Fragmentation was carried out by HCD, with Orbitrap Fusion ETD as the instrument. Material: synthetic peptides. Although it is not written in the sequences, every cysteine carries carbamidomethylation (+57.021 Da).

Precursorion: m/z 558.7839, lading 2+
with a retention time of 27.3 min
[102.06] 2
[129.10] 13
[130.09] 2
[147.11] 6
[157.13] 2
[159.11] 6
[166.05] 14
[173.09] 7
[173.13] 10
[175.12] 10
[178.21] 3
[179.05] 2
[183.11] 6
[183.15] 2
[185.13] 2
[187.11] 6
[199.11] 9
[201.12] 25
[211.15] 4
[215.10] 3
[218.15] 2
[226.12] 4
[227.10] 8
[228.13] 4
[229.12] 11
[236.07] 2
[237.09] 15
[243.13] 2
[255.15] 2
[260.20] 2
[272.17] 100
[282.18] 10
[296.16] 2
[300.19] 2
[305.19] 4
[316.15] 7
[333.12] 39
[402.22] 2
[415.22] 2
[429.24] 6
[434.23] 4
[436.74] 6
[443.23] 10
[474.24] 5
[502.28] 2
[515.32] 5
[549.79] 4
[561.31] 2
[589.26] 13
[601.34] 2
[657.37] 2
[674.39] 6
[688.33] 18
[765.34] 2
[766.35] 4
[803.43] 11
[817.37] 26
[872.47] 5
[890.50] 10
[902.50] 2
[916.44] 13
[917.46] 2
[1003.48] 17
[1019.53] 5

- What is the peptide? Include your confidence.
  ISVEVDSDPR [confident]

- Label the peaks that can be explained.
  175.12,y1
272.17,y2
474.24,y4
589.26,y5
688.33,y6
817.37,y7
916.44,y8
1003.48,y9
201.12,b2
300.19,b3
429.24,b4
255.15,y2-NH3
183.11,b2-H2O
282.18,b3-H2O
173.13,a2
159.11,SV-CO internal
187.11,SV internal
215.10,VD internal
229.12,VE internal
316.15,SVE internal
415.22,SVEV internal
102.06,imm(E)

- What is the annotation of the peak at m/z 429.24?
  The ion observed at m/z 429.24 is b4. It represents the first 4 residues (ISVE), charge 1+.

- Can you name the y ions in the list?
  y1, y2, y4, y5, y6, y7, y8 and y9.

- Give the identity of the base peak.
  For m/z 272.17, the assignment is y2: the last 2 residues (PR), charge 1+.

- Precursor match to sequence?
  The theoretical value, m/z 558.7802, yields a relative error of +6.6 ppm.